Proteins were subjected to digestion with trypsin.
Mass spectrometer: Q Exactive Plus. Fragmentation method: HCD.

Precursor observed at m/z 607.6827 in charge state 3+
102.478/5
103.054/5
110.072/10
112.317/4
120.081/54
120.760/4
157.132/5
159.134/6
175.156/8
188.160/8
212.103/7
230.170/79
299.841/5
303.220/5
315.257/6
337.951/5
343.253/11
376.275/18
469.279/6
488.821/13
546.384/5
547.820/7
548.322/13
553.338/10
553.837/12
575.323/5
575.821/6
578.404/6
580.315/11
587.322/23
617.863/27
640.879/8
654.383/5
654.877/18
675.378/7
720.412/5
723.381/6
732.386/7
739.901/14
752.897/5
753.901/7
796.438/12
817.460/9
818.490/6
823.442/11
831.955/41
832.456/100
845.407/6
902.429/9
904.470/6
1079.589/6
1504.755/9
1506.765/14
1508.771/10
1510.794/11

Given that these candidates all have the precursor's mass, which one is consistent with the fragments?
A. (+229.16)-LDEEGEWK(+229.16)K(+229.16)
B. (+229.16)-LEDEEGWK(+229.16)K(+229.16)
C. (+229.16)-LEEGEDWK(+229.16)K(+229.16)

Select B ((+229.16)-LEDEEGWK(+229.16)K(+229.16)). Matching b and y ions: 8 for A, 11 for B and 6 for C.

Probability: 99%
Labelled peaks:
230.170 tag ion
315.257 a1
343.253 b1
376.275 y1
488.821 y4++
553.338 y5++
553.837 y5++ isotope
587.322 b3
617.863 y6++
675.378 y7++
723.381 b8++
739.901 y8++
845.407 b5
902.429 b6